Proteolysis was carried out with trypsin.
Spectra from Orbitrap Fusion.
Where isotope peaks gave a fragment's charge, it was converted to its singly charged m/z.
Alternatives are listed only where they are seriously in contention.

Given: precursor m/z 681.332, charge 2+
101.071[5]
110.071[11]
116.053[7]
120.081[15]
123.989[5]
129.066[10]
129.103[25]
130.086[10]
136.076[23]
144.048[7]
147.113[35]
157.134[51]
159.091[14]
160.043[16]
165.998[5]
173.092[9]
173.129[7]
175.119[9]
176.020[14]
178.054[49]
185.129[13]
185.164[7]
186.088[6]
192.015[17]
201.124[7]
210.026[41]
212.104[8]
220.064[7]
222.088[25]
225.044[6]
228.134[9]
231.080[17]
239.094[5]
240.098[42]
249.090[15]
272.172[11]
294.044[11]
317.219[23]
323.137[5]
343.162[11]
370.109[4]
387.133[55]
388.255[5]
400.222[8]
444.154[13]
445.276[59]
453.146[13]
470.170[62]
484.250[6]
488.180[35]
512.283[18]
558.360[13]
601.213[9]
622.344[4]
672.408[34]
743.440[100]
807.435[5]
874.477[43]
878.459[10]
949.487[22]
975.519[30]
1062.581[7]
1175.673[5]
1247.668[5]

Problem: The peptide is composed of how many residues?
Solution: It has 13 residues.

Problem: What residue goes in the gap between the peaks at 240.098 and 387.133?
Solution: It works out to 147.035, which fits methionine (M) with oxidation (residue mass 147.035).

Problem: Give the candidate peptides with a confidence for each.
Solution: (pyro)-QQM(ox)TMANIGAGLK
Match probability: 99%

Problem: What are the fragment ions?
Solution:
  101.071 imm Q
  129.066 int(GA)
  129.103 y1-H2O
  130.086 y1-NH3
  147.113 y1
  186.088 int(AN)
  212.104 a2
  222.088 b2-H2O
  228.134 int(NI)
  231.080 int(M(ox)T-H2O)
  240.098 b2
  249.090 int(M(ox)T)
  317.219 y3
  323.137 b3-CH4SO
  370.109 b3-NH3
  387.133 b3
  388.255 y4
  445.276 y5
  470.170 b4-H2O
  488.180 b4
  558.360 y6
  601.213 b5-H2O
  672.408 y7
  743.440 y8
  874.477 y9
  975.519 y10

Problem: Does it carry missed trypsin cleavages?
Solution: No site was missed.

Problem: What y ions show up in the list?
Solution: y1, y3, y4, y5, y6, y7, y8, y9 and y10.